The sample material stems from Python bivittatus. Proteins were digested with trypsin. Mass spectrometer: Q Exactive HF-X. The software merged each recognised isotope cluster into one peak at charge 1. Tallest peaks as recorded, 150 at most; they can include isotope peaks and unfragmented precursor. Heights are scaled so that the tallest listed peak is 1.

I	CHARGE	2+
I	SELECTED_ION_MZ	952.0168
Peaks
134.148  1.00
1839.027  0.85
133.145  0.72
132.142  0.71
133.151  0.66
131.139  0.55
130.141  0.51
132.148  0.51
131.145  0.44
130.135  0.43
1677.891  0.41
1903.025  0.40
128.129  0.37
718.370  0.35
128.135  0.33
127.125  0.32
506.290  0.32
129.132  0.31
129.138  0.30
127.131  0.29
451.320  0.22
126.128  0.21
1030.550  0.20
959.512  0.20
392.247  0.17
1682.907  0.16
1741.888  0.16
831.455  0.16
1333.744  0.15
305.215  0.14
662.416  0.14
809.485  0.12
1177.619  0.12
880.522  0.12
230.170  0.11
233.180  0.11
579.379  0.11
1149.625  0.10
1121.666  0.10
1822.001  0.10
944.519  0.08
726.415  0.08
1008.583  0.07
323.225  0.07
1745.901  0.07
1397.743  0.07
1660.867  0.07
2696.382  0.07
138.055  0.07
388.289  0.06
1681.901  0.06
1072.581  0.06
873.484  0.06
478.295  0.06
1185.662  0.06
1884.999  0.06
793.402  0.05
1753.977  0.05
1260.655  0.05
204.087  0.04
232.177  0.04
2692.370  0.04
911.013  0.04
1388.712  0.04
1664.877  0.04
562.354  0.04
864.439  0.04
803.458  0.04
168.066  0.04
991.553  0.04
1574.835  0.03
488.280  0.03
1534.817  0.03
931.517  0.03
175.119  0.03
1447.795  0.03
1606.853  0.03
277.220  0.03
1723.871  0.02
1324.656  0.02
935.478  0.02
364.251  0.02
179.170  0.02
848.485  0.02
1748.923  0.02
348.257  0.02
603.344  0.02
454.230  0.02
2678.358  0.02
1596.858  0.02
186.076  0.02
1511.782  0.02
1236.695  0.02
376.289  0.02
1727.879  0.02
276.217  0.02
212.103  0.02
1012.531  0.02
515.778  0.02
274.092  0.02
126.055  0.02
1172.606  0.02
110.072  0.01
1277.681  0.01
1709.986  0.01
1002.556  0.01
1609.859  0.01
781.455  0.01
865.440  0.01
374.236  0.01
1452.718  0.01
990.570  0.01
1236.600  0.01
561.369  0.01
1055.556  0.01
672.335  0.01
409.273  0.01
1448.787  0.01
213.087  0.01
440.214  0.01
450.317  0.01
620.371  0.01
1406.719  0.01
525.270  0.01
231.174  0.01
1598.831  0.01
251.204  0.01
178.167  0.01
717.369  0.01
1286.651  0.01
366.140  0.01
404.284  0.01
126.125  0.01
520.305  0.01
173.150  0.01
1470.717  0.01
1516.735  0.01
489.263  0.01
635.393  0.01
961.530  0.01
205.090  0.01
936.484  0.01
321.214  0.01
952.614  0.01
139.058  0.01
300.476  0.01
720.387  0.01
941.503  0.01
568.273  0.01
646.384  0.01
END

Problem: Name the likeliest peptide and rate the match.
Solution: [+304.2071]-SNPDIQAFM[+15.9949]QK[+304.2071] [confident]

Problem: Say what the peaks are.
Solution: 451.320 = y1 | 579.379 = y2 | 726.415 = y3 | 873.484 = y4 | 944.519 = y5 | 1072.581 = y6 | 1185.662 = y7 | 1397.743 = y9 | 1511.782 = y10 | 392.247 = b1 | 506.290 = b2 | 603.344 = b3 | 718.370 = b4 | 831.455 = b5 | 959.512 = b6 | 1030.550 = b7 | 1177.619 = b8 | 1324.656 = b9 | 1452.718 = b10 | 561.369 = y2-18 | 562.354 = y2-17 | 662.416 = y3-64 | 809.485 = y4-64 | 880.522 = y5-64 | 1008.583 = y6-64 | 1055.556 = y6-17 | 1121.666 = y7-64 | 1236.695 = y8-64 | 1333.744 = y9-64 | 1447.795 = y10-64 | 488.280 = b2-18 | 489.263 = b2-17 | 941.503 = b6-18 | 1012.531 = b7-18 | 1260.655 = b9-64 | 1388.712 = b10-64 | 364.251 = a1 | 478.295 = a2 | 803.458 = a5 | 931.517 = a6 | 1002.556 = a7 | 1149.625 = a8 | 1903.025 = precursor | 440.214 = int NPDI | 454.230 = int PDIQ | 525.270 = int PDIQA | 672.335 = int PDIQAF | 305.215 = tag ion | 126.125 = reporter | 126.128 = reporter | 127.125 = reporter | 127.131 = reporter | 128.129 = reporter | 128.135 = reporter | 129.132 = reporter | 129.138 = reporter | 130.135 = reporter | 130.141 = reporter | 131.139 = reporter | 131.145 = reporter | 132.142 = reporter | 132.148 = reporter | 133.145 = reporter | 133.151 = reporter | 134.148 = reporter | 1448.787 = y10-64 isotope